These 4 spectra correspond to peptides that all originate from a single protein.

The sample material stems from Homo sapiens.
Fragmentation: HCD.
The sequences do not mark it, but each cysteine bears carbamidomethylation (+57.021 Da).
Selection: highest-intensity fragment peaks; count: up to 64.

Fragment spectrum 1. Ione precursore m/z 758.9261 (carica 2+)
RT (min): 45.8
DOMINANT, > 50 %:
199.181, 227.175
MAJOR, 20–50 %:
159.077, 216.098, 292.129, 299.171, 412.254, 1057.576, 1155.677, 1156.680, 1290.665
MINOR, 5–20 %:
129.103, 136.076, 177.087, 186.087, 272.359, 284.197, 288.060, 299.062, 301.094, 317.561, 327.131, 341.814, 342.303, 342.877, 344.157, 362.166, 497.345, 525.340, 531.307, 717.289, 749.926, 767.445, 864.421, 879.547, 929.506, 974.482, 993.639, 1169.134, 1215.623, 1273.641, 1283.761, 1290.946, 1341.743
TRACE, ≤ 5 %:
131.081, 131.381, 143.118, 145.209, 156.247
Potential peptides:
1. LIGQIKPELYQGTG (99%)
Explained peaks:
136.076	immonium Y
159.077	y2-H2O
177.087	y2
186.087	internal GQ
199.181	a2
216.098	y3-H2O
227.175	b2
284.197	b3
292.129	internal YQ
299.171	internal IGQ
344.157	y4-H2O
362.166	y4
412.254	b4
497.345	a5
525.340	b5
749.926	precursor-H2O++
864.421	y8
974.482	y9-H2O
1155.677	b10
1156.680	b10 13C
1215.623	y11-H2O
1273.641	y12-NH3
1290.665	y12

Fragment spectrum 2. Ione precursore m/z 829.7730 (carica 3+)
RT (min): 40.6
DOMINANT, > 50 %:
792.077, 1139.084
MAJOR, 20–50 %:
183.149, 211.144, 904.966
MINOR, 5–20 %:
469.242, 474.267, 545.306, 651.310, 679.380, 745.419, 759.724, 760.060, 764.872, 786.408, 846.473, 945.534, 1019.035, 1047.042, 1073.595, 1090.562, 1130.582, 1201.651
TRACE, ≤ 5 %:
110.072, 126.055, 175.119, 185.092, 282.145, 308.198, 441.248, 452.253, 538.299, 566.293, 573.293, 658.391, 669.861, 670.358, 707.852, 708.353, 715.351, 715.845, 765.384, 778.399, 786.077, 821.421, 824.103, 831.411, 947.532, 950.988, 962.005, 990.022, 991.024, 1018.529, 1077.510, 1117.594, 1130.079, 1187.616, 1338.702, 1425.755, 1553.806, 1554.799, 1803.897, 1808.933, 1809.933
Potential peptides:
1. LPPSGGGLPSAQSHQQVTSLAPTTR (99%)
Explained peaks:
110.072	immonium H
175.119	y1
183.149	a2
185.092	internal PS
211.144	b2
282.145	internal PPS
308.198	b3
452.253	b5
469.242	internal PSGGGL
474.267	y4
538.299	a7
545.306	y5
566.293	b7
658.391	y6
669.861	y12++
670.358	y12++ 13C
679.380	b8
707.852	b15++
745.419	y7
759.724	y23+++
760.060	y23+++ 13C
792.077	y24+++
821.421	b17++
824.103	precursor-NH3+++
846.473	y8
904.966	y17++
945.534	y9
990.022	y19++
1018.529	y20++
1019.035	y20++ 13C
1047.042	y21++
1073.595	y10
1090.562	y22++
1130.079	y23-H2O++
1130.582	y23-NH3++
1139.084	y23++
1187.616	y24++
1201.651	y11
1338.702	y12
1425.755	y13
1553.806	y14
1554.799	y14 13C
1808.933	y17
1809.933	y17 13C

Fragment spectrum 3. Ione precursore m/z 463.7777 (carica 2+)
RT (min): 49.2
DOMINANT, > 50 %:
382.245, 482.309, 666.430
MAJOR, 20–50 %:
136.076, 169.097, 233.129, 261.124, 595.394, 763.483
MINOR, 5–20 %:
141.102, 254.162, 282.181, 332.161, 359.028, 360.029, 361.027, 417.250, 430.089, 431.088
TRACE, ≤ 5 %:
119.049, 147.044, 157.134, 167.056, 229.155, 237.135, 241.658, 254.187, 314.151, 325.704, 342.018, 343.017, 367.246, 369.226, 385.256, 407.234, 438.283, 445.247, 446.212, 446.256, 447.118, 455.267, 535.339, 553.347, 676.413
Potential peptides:
1. YPALPRPL (99%)
Explained peaks:
136.076	immonium Y
141.102	internal PA-CO
169.097	internal PA
229.155	y2
233.129	a2
241.658	y4++
254.162	internal PR
261.124	b2
282.181	internal PAL
314.151	b3-H2O
332.161	b3
367.246	y3-H2O
382.245	y7++
385.256	y3
417.250	a4
438.283	internal ALPR
445.247	b4
455.267	precursor-NH3++
482.309	y4
535.339	internal PALPR
595.394	y5
666.430	y6
763.483	y7

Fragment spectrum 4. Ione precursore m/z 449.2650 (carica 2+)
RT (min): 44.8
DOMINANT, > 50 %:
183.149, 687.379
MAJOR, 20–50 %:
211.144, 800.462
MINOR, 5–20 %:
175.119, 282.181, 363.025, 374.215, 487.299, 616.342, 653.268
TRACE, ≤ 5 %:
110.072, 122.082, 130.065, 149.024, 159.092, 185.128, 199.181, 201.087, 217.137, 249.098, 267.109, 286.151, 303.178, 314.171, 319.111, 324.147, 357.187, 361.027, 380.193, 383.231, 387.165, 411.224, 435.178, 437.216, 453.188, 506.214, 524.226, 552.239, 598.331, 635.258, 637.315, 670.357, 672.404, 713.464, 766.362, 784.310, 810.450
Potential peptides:
1. PLAELAQR (99%)
Explained peaks:
175.119	y1
183.149	a2
185.128	internal LA
201.087	internal AE
211.144	b2
282.181	b3
286.151	y2-NH3
303.178	y2
314.171	internal LAE
357.187	y3-NH3
374.215	y3
383.231	a4
411.224	b4
487.299	y4
598.331	y5-H2O
616.342	y5
670.357	y6-NH3
687.379	y6
800.462	y7

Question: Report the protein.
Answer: Synaptotagmin-3 (SYT3, Q9BQG1).

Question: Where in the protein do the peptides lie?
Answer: LPPSGGGLPSAQSHQQVTSLAPTTR (201-225), YPALPRPL (226-233), LIGQIKPELYQGTG (266-279), PLAELAQR (373-380).

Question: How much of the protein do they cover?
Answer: The coverage comes to 55 of 590 residues, or 9%.